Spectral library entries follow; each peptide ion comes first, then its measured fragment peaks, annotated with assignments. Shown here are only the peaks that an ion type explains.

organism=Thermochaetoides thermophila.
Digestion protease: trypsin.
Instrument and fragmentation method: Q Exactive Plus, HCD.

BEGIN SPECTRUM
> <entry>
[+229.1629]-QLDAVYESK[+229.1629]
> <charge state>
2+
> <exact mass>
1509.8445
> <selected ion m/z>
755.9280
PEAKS
- 136.075 4 "imm. Y"
- 230.170 81 "whole tag"
- 330.233 20 "a(1)"
- 358.228 60 "b(1)"
- 376.275 22 "y(1)"
- 443.317 6 "a(2)"
- 463.306 45 "y(2)"
- 471.311 21 "b(2)"
- 574.337 3 "y(3)-H2O"
- 586.338 100 "b(3)"
- 592.349 26 "y(3)"
- 629.383 4 "a(4)"
- 657.376 47 "b(4)"
- 737.403 4 "y(4)-H2O"
- 746.925 16 "precursor-H2O^2"
- 747.418 26 "precursor-NH3^2"
- 854.480 24 "y(5)"
- 919.507 25 "b(6)"
- 925.518 73 "y(6)"
- 1020.554 4 "a(7)"
- 1040.545 34 "y(7)"
- 1048.549 27 "b(7)"
- 1135.581 9 "b(8)"
- 1153.625 42 "y(8)"
END SPECTRUM
Est. probability: 99%

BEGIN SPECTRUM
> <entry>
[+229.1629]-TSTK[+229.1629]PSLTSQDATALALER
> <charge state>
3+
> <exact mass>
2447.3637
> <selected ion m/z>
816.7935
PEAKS
- 175.118 60 "y(1)"
- 230.170 64 "whole tag"
- 331.217 15 "b(1)"
- 418.248 9 "b(2)"
- 438.780 50 "b(4)^2"
- 488.282 12 "y(4)"
- 519.295 8 "b(3)"
- 530.823 31 "b(6)^2"
- 587.366 36 "b(7)^2"
- 601.367 10 "y(5)"
- 637.889 41 "b(8)^2"
- 672.402 19 "y(6)"
- 681.407 16 "b(9)^2"
- 745.435 19 "b(10)^2"
- 773.448 23 "y(7)"
- 802.948 98 "b(11)^2"
- 810.791 57 "precursor-H2O^3"
- 811.124 100 "precursor-NH3^3"
- 838.464 26 "b(12)^2"
- 844.487 89 "y(8)"
- 876.550 12 "b(4)"
- 879.987 16 "b(13)-H2O^2"
- 888.990 42 "b(13)^2"
- 915.502 23 "b(14)-H2O^2"
- 924.507 43 "b(14)^2"
- 959.516 35 "y(9)"
- 965.542 8 "y(16)^2"
- 966.046 13 "y(16)^2 13C"
- 981.048 30 "b(15)^2"
- 1016.065 15 "y(17)^2"
- 1016.569 42 "b(16)^2"
- 1059.580 28 "y(18)^2"
- 1087.574 15 "y(10)"
- 1137.620 43 "b(18)^2"
- 1174.601 34 "y(11)"
- 1275.648 32 "y(12)"
- 1388.737 9 "y(13)"
- 1572.819 33 "y(15)"
END SPECTRUM
Est. probability: 99%

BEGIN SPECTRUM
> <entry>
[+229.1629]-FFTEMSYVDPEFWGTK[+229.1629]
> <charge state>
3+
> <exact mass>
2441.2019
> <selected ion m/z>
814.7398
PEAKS
- 104.053 3 "imm. M"
- 120.080 10 "imm. F"
- 136.075 37 "imm. Y"
- 159.091 16 "imm. W"
- 185.092 3 "int. DP-CO"
- 199.107 12 "int. PE-CO"
- 213.086 6 "int. DP"
- 223.107 3 "int. SY-CO"
- 227.102 33 "int. PE"
- 230.170 12 "whole tag"
- 251.102 3 "int. SY"
- 306.159 5 "int. FW-CO"
- 334.154 3 "int. FW"
- 342.128 14 "int. DPE"
- 352.201 4 "y(4)-NH3^2"
- 374.170 14 "int. PEF"
- 376.274 21 "y(1)"
- 377.238 6 "b(1)"
- 378.165 4 "int. FTE"
- 477.322 21 "y(2)"
- 489.196 3 "int. DPEF"
- 516.333 7 "y(3)-H2O"
- 524.305 7 "b(2)"
- 534.343 100 "y(3)"
- 538.290 3 "y(7)-H2O^2"
- 547.296 7 "y(7)^2"
- 625.353 9 "b(3)"
- 702.412 6 "y(4)-H2O"
- 720.423 69 "y(4)"
- 726.402 4 "a(4)"
- 754.396 41 "b(4)"
- 849.479 3 "y(5)-H2O"
- 857.440 3 "a(5)"
- 867.491 29 "y(5)"
- 885.436 26 "b(5)"
- 944.473 4 "a(6)"
- 954.457 37 "b(6)-H2O"
- 972.468 49 "b(6)"
- 978.523 3 "y(6)-H2O"
- 996.533 7 "y(6)"
- 1075.576 3 "y(7)-H2O"
- 1093.585 35 "y(7)"
- 1107.535 7 "a(7)"
- 1117.520 16 "b(7)-H2O"
- 1135.531 28 "b(7)"
- 1208.611 11 "y(8)"
- 1234.598 21 "b(8)"
- 1349.626 46 "b(9)"
END SPECTRUM
Est. probability: 99%

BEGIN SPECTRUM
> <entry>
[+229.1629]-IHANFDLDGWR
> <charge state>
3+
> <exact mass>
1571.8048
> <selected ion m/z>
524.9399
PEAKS
- 110.071 25 "imm. H"
- 120.080 31 "imm. F"
- 158.092 6 "y(1)-NH3"
- 159.091 10 "imm. W"
- 175.119 23 "y(1)"
- 186.087 8 "int. AN"
- 230.170 16 "whole tag"
- 234.123 7 "int. NF-CO"
- 240.660 90 "b(2)^2"
- 244.108 5 "int. GW"
- 262.118 4 "int. NF"
- 276.178 33 "b(3)^2"
- 315.258 14 "a(1)"
- 333.199 92 "b(4)^2"
- 343.253 50 "b(1)"
- 344.171 4 "y(2)-NH3"
- 361.196 4 "y(2)"
- 406.733 11 "b(5)^2"
- 418.219 100 "y(3)"
- 452.318 11 "a(2)"
- 455.239 4 "b(6)-H2O^2"
- 455.733 38 "b(6)-NH3^2"
- 464.247 49 "b(6)^2"
- 480.312 94 "b(2)"
- 516.218 5 "y(4)-NH3"
- 519.266 11 "precursor-NH3^3"
- 533.245 61 "y(4)"
- 551.349 30 "b(3)"
- 569.789 7 "b(8)-NH3^2"
- 646.329 80 "y(5)"
- 665.392 26 "b(4)"
- 743.346 5 "y(6)-H2O"
- 761.356 83 "y(6)"
- 908.424 49 "y(7)"
- 910.453 9 "b(6)-NH3"
- 927.485 9 "b(6)"
- 1005.443 7 "y(8)-NH3"
- 1022.467 26 "y(8)"
- 1093.505 7 "y(9)"
END SPECTRUM
Est. probability: 99%